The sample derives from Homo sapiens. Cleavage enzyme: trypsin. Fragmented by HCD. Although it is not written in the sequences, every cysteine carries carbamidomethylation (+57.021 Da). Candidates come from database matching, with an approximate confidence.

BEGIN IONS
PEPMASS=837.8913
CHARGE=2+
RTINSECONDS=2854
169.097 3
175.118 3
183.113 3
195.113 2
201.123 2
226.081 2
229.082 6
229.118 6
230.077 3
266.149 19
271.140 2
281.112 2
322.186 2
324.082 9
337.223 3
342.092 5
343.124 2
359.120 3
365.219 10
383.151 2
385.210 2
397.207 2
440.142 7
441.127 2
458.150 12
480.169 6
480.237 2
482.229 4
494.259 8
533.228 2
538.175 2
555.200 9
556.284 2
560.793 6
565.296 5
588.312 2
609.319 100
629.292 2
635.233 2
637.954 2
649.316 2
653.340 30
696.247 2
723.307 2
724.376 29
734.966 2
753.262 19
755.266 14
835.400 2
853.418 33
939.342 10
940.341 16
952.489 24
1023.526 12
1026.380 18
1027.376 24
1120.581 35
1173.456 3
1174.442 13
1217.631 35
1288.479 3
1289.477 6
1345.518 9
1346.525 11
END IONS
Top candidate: [Acetyl]-GENDPPAVEAPFSFR
How sure: very high
Precursor mass error: -0.3 ppm
Explained intensity: 67%
Bonds covered: 12 of 14
Observed mass: 1673.768 Da
Fragment assignments: [(169.097, "PA internal"), (175.118, "y1"), (195.113, "PP internal"), (201.123, "VE-CO internal"), (229.082, "b2"), (229.118, "VE internal"), (230.077, "ND internal"), (266.149, "PPA internal"), (322.186, "y2"), (343.124, "b3"), (359.120, "END internal"), (365.219, "PPAV internal"), (397.207, "PAVE internal"), (440.142, "b4-H2O"), (441.127, "b4-NH3"), (458.150, "b4"), (494.259, "PPAVE internal"), (538.175, "b5-NH3"), (555.200, "b5"), (556.284, "y4"), (560.793, "y10 2+"), (565.296, "PPAVEA internal"), (609.319, "y11 2+"), (635.233, "b6-NH3"), (653.340, "y5"), (724.376, "y6"), (853.418, "y7"), (952.489, "y8"), (1023.526, "y9"), (1120.581, "y10"), (1217.631, "y11")]